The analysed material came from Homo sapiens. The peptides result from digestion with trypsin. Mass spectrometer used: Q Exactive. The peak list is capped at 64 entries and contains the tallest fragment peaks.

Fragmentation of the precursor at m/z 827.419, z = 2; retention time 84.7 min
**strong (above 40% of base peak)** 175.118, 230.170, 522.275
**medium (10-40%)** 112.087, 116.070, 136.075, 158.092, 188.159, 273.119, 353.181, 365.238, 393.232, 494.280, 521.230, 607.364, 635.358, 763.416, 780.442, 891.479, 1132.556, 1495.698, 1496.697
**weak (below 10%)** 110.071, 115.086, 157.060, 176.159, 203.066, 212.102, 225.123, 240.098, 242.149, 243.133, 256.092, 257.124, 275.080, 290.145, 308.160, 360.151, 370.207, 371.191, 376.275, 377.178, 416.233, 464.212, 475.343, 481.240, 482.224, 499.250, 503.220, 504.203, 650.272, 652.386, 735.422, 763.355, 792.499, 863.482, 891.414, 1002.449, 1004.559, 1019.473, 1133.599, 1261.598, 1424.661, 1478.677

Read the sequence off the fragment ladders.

The precursor appears at m/z 827.419 with charge 2+; its neutral mass is 1652.823 Da.

Starting from water plus a proton (19.018), the y series reads from the C-terminus:
y1 175.118: +156.100 = R
y2 290.145: +115.027 = D
y3 377.178: +87.033 = S
y4 464.212: +87.034 = S
y5 521.230: +57.018 = G
y6 650.272: +129.042 = E
y7 763.355: +113.083 = L/I
y8 891.414: +128.059 = Q
y9 1019.473: +128.059 = Q
y10 1132.556: +113.083 = L/I
y11 1261.598: +129.042 = E
Intact peptide (MH+) less the final y ion: 392.23 = Y with the terminal +229.16

Beginning at a proton (1.007), read the b ions from the N-terminus:
b1 393.232: +392.225 = Y with the terminal +229.16
b2 522.275: +129.043 = E
b3 635.358: +113.083 = L/I
b4 763.416: +128.058 = Q
b5 891.479: +128.063 = Q
b6 1004.559: +113.080 = L/I
b7 1133.599: +129.040 = E

The match is (tmt)-YELQQLEGSSDR (calculated mass 1652.821 Da). Caveat: nothing in these steps tells L from I.

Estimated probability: 99%
Ion assignments:
230.170 → cleaved tag
175.118 → y1
522.275 → b2
763.416 → b4
521.230 → y5
635.358 → b3
891.479 → b5
393.232 → b1
365.238 → a1
494.280 → a2
158.092 → y1-NH3
1132.556 → y10
353.181 → int ELQ-H2O
607.364 → a3
136.075 → Y immonium
273.119 → y2-NH3
112.087 → R-NH3 immonium
1261.598 → y11
735.422 → a4
863.482 → a5
1004.559 → b6
242.149 → int LQ
650.272 → y6
1019.473 → y9
257.124 → int QQ
1133.599 → b7
763.355 → y7
360.151 → y3-NH3
371.191 → int ELQ
243.133 → int EL
504.203 → y5-NH3
464.212 → y4
225.123 → int EL-H2O
370.207 → int LQQ
1002.449 → y9-NH3
290.145 → y2
891.414 → y8
377.178 → y3
499.250 → int ELQQ
203.066 → int SD
503.220 → y5-H2O